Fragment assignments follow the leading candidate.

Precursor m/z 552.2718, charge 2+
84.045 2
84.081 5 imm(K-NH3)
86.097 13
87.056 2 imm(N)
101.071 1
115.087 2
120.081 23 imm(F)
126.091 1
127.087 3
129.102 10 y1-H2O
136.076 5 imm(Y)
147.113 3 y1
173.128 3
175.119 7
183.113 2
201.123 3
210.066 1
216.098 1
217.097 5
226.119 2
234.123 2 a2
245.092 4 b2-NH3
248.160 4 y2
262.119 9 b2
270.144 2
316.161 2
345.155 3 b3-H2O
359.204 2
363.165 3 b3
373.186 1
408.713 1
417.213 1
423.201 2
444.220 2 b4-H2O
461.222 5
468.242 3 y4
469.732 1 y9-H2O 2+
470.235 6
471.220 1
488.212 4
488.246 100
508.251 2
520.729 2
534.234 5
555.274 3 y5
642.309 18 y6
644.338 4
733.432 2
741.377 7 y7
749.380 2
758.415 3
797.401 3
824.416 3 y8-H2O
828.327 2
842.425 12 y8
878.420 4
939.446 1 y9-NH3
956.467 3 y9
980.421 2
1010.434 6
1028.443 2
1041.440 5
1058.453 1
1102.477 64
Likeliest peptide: FNTVSSGYTK, confident, 99%
Elemental formula: C49H74N12O17 | Calculated mass: 1102.5295 Da | Precursor error: -0.4 ppm | Bond coverage: 8 of 9 | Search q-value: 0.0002 | From protein: Uncharacterized protein (NCAV_1336, A0A2K5AS89) | Position in protein: 598-607 | Protein's organism: Candidatus Nitrosocaldus | Observed mass: 1102.529 Da | Order not shown by the fragments: G7-Y8

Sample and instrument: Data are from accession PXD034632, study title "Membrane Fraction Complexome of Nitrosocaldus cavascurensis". Derived from Candidatus Nitrosocaldus cavascurensis. Experimental condition: material: cell membrane fraction; medium: freshwater medium with 1 mM ammonium chloride and 1 mM pyruvate; setting: bioreactor batch culture at 68 °C, pH 7.0; extract: n-dodecyl-beta-D-maltoside solubilized membrane proteins, blue-native PAGE gel bands. Protein digestion was performed with trypsin. The mass spectrometer used for acquisition was Q Exactive HF. The software merged each recognised isotope cluster into one peak at charge 1.